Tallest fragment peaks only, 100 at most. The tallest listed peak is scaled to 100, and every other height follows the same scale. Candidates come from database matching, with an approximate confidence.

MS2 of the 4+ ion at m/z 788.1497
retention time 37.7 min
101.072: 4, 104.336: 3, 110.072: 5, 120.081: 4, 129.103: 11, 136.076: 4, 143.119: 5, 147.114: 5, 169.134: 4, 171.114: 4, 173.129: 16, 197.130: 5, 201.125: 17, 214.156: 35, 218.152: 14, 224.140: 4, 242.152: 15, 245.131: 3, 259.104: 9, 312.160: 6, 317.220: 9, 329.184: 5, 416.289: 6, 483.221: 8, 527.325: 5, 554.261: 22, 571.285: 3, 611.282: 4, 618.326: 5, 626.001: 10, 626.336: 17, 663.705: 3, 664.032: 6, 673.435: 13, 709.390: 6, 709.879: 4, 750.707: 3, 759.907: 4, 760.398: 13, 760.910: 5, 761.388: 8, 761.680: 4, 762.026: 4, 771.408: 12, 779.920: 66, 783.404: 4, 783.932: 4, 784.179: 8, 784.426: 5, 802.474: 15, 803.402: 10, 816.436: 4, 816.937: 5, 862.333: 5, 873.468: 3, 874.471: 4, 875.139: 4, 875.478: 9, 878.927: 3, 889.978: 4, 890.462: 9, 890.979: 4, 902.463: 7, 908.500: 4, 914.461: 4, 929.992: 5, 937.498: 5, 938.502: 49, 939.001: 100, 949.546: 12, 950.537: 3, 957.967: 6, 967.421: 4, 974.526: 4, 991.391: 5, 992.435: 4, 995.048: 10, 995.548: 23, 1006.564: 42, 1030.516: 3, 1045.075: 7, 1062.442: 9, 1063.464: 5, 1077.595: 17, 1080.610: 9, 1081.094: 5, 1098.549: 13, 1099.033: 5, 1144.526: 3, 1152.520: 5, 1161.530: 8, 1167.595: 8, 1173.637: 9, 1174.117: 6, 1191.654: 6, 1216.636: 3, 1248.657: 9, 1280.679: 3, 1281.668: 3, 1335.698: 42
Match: SLVDM(+15.99)GGEGEAVLPFLTHLHQVGQTGSTPR (probable, 90%)
Formula: C136H217N39O45S; Monoisotopic mass: 3148.5611 Da; Bonds covered: 14 of 29; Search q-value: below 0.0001; Protein match: Electron transfer flavoprotein subunit alpha (C3Y92_01760, A0A4P6HI49); Observed mass: 3148.570 Da
Peak assignments: Imm-Q 101.072, Imm-H 110.072, Imm-F 120.081, a2 173.129, b2 201.125, y6 618.326, y17+++ 626.001, y17+++ isotope 626.336, y18+++ 663.705, y14++ 759.907, y8 803.402, y15++ 816.436, y15++ isotope 816.937, y16++ 889.978, y9 902.463, y17-NH3++ 929.992, y17++ 938.502, y17++ isotope 939.001, b10 991.391, y18++ 995.048, y18++ isotope 995.548, y10 1030.516, b11 1062.442, b12 1161.530, y11 1167.595, b22++ 1174.117, y12 1280.679
Probable co-eluting peptide: QISGNAGFEGSIVVAK (2+, m/z 788.93): y1 147.114, y2 218.152, b2 242.152, y3 317.220, b3 329.184, y4 416.289, b6 571.285, y8 802.474, y9 949.546, y10 1006.564, y11 1077.595, y14 1335.698

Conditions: Conditions of this sample: material: cells; genotype: wild type; treatment: electron donor: methanol; dose: 20 mM; medium: sulfate basal medium with cobalt and vitamin B12; time: mid-exponential phase. Digestion: trypsin. Instrument used: Orbitrap Exploris 480. Fragmentation used: HCD.